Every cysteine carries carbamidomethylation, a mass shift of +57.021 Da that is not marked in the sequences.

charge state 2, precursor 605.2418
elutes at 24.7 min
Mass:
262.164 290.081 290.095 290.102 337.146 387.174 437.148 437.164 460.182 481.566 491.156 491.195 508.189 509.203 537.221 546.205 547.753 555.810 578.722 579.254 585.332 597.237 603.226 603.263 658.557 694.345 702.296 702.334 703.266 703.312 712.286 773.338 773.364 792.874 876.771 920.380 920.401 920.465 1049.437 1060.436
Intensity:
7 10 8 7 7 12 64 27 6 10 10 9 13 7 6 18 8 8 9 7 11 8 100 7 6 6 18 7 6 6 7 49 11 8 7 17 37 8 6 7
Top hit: CEFAVGY[Phospho]QR, 99%
From protein: Leucine--tRNA ligase, cytoplasmic (LARS1, Q9P2J5)
Species: Homo sapiens
Residues whose order the peaks leave open: Y7-R9
Annotated peaks: 290.081 b2; 387.174 y6^2; 437.148 b3; 508.189 b4; 546.205 y3; 603.226 y4; 702.296 y5; 773.338 y6; 920.401 y7; 1049.437 y8

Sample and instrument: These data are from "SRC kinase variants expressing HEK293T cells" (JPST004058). The sample derives from Homo sapiens. Sample details: strain: HEK293T; material: cell lysate; extract: TiO2 phosphopeptide enrichment. Digestion: trypsin.